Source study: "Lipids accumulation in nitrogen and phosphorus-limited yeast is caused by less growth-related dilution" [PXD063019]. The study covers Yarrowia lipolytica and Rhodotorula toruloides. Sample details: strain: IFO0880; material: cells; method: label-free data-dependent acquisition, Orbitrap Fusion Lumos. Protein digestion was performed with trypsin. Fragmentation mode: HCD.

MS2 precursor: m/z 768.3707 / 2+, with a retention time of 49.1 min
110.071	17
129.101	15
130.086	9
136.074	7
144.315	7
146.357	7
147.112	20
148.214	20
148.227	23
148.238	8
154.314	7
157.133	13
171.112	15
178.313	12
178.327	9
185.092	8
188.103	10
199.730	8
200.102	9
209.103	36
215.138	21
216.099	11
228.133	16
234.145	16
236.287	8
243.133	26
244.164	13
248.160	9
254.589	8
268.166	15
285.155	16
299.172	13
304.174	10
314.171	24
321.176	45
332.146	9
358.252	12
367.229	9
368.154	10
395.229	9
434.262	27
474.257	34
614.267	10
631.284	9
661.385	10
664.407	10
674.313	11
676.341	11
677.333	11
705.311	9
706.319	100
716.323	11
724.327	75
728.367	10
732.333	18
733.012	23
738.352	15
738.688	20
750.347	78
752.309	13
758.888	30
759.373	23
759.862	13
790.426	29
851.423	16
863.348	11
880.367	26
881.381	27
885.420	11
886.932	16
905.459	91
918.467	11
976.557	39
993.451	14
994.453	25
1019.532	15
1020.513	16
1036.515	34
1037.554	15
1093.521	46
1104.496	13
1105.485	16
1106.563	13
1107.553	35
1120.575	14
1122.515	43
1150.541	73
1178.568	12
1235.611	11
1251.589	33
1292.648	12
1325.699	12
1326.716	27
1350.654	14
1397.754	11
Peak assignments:
* 147.112 = y1 +K
* 234.145 = y2 +S
* 321.176 = y3 +S
* 434.262 = y4 +L
* 661.385 = y6 +NI
* 790.426 = y7 +E
* 905.459 = y8 +N[Deamidated]
* 1093.521 = y10 +GM
* 1150.541 = y11 +G
* 1251.589 = y12 +T
* 171.112 = b2 +IG
* 285.155 = b3 +N
* 631.284 = b7
* 129.101 = y1-H2O
* 130.086 = y1-NH3
* 674.313 = y13-H2O 2+
* 614.267 = b7-NH3
* 759.373 = prec-H2O 2+
* 759.862 = prec-NH3 2+
* 216.099 = internal-TGG
Hits:
  IGNTGGMN[Deamidated]ENILSSK (very strong, 99%)
Modified residues: deamidation on N8
Elemental formula: C62H106N18O25S
Error: -1.9 ppm
Matched intensity: 27%
Neutral mass: 1534.727 Da
Order not shown by the fragments: I1-G2, G6-M7, N10-I11